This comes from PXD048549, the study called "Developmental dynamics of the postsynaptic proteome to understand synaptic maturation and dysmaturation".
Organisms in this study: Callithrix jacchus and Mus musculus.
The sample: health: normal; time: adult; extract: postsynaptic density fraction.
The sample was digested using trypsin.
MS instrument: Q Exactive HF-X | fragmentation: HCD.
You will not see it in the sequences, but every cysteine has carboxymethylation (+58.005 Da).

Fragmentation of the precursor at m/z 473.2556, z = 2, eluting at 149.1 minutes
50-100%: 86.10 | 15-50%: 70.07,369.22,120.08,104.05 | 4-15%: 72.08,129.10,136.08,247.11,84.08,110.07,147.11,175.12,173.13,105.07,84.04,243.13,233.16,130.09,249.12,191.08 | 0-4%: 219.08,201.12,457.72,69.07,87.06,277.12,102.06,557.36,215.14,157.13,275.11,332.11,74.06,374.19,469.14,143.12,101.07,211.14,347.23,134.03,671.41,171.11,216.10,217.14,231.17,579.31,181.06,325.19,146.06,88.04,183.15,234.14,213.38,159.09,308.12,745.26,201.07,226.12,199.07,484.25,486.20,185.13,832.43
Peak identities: y1+ +K 147.11 | y2+ +S 234.14 | y3+ +I 347.23 | y5+ +PI 557.36 | y6+ +N 671.41 | y7+ +C 832.43 | b2+ +IC 275.11 | b4+ +NP 486.20 | y1-H2O+ 129.10 | y1-NH3+ 130.09 | a2+ 247.11 | int. NPI 325.19 | immonium P 70.07 | immonium K-NH3 84.08 | immonium L/I 86.10 | immonium N 87.06
Sequences that fit:
- ICNPIISK: almost certain, 99%
Modifications: only the fixed ones
Formula: C41H72N10O13S
Theoretical neutral mass: 944.5001 Da
Precursor error: -3.7 ppm
Explained intensity: 46%
Neutral mass: 944.497 Da